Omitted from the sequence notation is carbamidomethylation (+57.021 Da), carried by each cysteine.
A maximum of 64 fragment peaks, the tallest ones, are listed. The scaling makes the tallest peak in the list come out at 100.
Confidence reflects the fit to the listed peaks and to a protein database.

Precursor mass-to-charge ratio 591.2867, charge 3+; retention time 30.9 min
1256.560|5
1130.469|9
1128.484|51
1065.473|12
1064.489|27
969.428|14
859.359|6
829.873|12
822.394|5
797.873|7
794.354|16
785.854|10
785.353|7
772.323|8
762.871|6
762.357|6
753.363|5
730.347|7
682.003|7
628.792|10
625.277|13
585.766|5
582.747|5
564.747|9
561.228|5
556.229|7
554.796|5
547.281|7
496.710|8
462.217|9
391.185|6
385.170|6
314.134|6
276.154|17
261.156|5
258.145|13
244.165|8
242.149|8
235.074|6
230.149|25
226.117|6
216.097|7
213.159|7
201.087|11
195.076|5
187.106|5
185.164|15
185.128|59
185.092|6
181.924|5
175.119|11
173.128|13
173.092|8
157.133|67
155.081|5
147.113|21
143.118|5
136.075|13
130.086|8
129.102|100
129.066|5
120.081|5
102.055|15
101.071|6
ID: LAETTKPATSM[+15.9949]YADEK
Conf.: confident, 99%
Modifications: oxidation on M11
Monoisotopic mass: 1770.8346 Da
Mass error: +2.1 ppm
Intensity explained: 70%
Bonds covered: 11 of 15
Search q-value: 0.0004
Source protein: Dihydroorotate dehydrogenase (quinone), mitochondrial (AXG93_2278s1050, A0A176WFY0)
Location: 223-238
Taxon: Marchantia polymorpha
Measured neutral mass: 1770.838 Da
Residues whose order the peaks leave open: E3-T5, P7-T9
What each peak is: imm. E at 102.055; y1-H2O at 129.102; y1-NH3 at 130.086; imm. Y at 136.075; y1 at 147.113; int. AT-H2O at 155.081; a2 at 157.133; int. AT at 173.092; b2 at 185.128; int. AE at 201.087; int. TK at 230.149; int. SM[+15.9949] at 235.074; y2-H2O at 258.145; y2 at 276.154; y3 at 391.185; y4 at 462.217; y10-NH3++ at 556.229; y10++ at 564.747; y5 at 625.277; y11++ at 628.792; y14-CH4SO++ at 762.357; y6 at 772.323; y14-H2O++ at 785.353; y14-NH3++ at 785.854; y14++ at 794.354; y15++ at 829.873; y7 at 859.359; y10-CH4SO at 1064.489; y10 at 1128.484; y11 at 1256.560

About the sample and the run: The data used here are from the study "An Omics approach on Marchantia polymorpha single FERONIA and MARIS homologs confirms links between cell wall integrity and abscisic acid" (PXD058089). Sample species: Marchantia polymorpha. Sample details: run type: fraction series; material: thallus with rhizoids; pooled conditions: Tak-1, Tak-2, Mpfer-1, Mpmri-1; extract: strong cation exchange fractionation; fraction: SCX fraction 5. The digest was prepared with trypsin. The instrument was Q Exactive Plus, and the fragmentation method was HCD.